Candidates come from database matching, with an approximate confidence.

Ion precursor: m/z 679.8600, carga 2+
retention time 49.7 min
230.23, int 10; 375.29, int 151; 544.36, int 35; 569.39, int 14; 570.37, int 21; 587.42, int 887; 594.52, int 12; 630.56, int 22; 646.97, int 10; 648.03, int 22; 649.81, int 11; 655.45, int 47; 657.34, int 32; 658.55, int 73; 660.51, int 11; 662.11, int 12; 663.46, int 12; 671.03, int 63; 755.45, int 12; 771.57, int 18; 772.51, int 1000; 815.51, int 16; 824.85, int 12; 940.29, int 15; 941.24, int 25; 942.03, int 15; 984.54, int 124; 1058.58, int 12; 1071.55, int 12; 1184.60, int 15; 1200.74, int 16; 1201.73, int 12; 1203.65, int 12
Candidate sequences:
1) [TMT6plex]-ANELDPDSLR, probability 99%
Modifications: a TMT 6/10/11-plex tag on the N-terminus
Molecular formula: C54[13C]4H96N15[15N]O21
Calculated mass: 1357.7040 Da
Protein match: Histone acetyltransferase KAT6B (KAT6B, Q8WYB5)
Organism: Homo sapiens
Peaks accounted for: y(3) at 375.29; b(3) at 544.36; y(5)-H2O at 569.39; y(5)-NH3 at 570.37; y(5) at 587.42; b(4) at 657.34; precursor-H2O++ at 671.03; b(5) at 772.51; b(7) at 984.54; b(8) at 1071.55

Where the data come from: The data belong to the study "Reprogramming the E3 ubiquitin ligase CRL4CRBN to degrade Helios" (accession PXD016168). The sample comes from Homo sapiens. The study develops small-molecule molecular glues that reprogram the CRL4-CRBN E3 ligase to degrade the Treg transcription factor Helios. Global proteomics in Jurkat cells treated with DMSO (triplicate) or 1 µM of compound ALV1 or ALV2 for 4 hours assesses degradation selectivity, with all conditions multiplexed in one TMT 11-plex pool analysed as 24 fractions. Experimental condition: run type: fraction series; strain: Jurkat; material: cells; health: T-cell acute lymphoblastic leukemia cell line; time: 4 hours; tmt channels: vehicle (DMSO) x3, ALV1 1 µM, ALV2 1 µM; fraction: 16. Enzymatic digestion was performed using trypsin. Fragment spectra were generated by CID and measured on Orbitrap Fusion Lumos. Low-resolution MS/MS; allow 0.5 m/z on fragment masses.